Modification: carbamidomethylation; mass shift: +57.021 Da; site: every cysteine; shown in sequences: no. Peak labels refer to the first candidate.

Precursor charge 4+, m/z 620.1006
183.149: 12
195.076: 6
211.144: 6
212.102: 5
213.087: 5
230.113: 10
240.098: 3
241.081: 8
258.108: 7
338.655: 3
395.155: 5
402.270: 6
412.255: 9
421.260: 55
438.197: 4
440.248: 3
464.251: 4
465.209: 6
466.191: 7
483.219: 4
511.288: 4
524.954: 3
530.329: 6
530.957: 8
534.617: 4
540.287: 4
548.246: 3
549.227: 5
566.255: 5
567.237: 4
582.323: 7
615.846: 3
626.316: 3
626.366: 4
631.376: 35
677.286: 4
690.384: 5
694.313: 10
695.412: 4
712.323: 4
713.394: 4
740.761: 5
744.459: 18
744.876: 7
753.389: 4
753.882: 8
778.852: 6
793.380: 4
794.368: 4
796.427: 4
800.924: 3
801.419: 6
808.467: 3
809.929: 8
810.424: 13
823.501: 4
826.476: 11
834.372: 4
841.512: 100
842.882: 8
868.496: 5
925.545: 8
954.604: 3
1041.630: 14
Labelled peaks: y4 402.27 | y5 +Q 530.33 | y6 +T 631.38 | y7 +L 744.46 | y8 +P 841.51 | y8(2+) 421.26 | y9 +L 954.60 | y10 +S 1041.63 | y22(3+) 740.76 | b2 +QE 258.11 | b5 +GPA 483.22 | b7 +TQ 712.32 | y8-H2O 823.50 | y8-H2O(2+) 412.26 | b2-H2O 240.10 | b2-NH3 241.08 | b4-NH3 395.16 | b5-H2O 465.21 | b5-NH3 466.19 | b6-H2O 566.26 | b6-NH3 567.24 | b7-H2O 694.31 | b8-H2O 793.38 | b8-NH3 794.37 | b12-NH3(2+) 626.32 | b15-H2O(2+) 753.39 | b15-NH3(2+) 753.88 | b16-H2O(2+) 809.93 | b16-NH3(2+) 810.42 | a2 230.11 | prec-NH3(4+) 615.85 | int. LP-CO 183.15 | int. LP 211.14 | int. NP 212.10 | int. PLTQ 440.25 | int. PLTQA 511.29 | int. PLTQAA 582.32
ID: QEGPATQVSKKNPASLPLTQAALK
Match probability: 0.90
Modifications: none; Molecular formula: C108H185N31O35; Calculated mass: 2476.3649 Da; Share of listed intensity explained: 75%; Bond coverage: 10 of 23; From protein: Treacle protein (TCOF1, Q13428); Precursor neutral mass: 2476.373 Da; Order not shown by the fragments: Q1-E2, G3-A5, T6-Q7, V8-A14, A21-K24

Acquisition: Sample species: Homo sapiens. Experimental condition: strain: HEK293T; material: cells. The proteins underwent trypsin digestion. Precursor fragmentation: HCD.